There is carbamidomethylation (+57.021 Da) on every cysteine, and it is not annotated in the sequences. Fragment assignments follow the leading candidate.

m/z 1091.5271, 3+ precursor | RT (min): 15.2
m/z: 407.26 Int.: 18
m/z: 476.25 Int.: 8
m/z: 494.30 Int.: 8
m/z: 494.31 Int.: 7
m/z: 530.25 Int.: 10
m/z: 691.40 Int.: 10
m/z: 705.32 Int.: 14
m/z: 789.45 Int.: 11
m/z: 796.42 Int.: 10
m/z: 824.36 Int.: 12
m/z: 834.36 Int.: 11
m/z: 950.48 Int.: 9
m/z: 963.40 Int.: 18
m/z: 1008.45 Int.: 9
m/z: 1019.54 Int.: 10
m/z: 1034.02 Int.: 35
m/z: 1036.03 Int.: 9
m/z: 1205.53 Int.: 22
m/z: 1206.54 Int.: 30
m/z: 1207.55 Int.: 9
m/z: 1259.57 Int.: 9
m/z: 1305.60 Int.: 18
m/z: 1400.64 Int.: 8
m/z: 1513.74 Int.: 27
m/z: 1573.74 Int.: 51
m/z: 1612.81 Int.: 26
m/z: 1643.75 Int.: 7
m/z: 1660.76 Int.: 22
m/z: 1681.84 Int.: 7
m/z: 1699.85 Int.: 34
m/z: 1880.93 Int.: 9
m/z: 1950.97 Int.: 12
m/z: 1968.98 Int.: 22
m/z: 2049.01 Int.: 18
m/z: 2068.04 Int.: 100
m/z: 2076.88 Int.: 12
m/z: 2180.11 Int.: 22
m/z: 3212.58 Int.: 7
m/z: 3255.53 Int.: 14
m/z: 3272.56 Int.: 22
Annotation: 407.26 int(PPLV); 476.25 y4; 494.30 int(PPLVS); 530.25 b5; 705.32 y6; 824.36 b7; 834.36 y7; 963.40 y8; 1008.45 b9; 1034.02 y19^2; 1205.53 y10; 1206.54 b11; 1400.64 b13; 1513.74 b14; 1573.74 y14; 1612.81 b15; 1643.75 y15-17; 1660.76 y15; 1681.84 b16-18; 1699.85 b16; 1880.93 b18-17; 1950.97 b19-18; 1968.98 b19; 2049.01 y19-18; 2068.04 b20; 3272.56 precursor
ID: SKNAEM[+15.9949]FPSPTPPLVSPTAVIEEENDDSVR
Reliability: 0.90
Modified residues: oxidation on M6
Formula: C140H222N36O52S
Precursor error: +1.2 ppm
Explained intensity: 78%
Backbone bonds with an ion: 14 of 29
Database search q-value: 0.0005
Protein match: Protein SRL3 (SRL3, P36167)
Location: 90-119
Protein's organism: Saccharomyces cerevisiae
Observed mass: 3271.559 Da
Residues whose order the peaks leave open: S1-E5, M6-F7, P8-S9, P10-T11, P17-A19, I21-E22, N25-D26, D27-R30

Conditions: Sample from Saccharomyces cerevisiae. Phosphoproteomics of budding yeast comparing wild-type and pho85 deletion cells expressing GAL1-driven WHI7-HA induced with beta-estradiol. Whi7 was immunoprecipitated and phosphopeptides were enriched to find Pho85-dependent phosphorylation. Sample conditions: genotype: wild type; method: TiO2 phospho enrichment, timsTOF Flex ddaPASEF. The protein sample was treated with trypsin for digestion.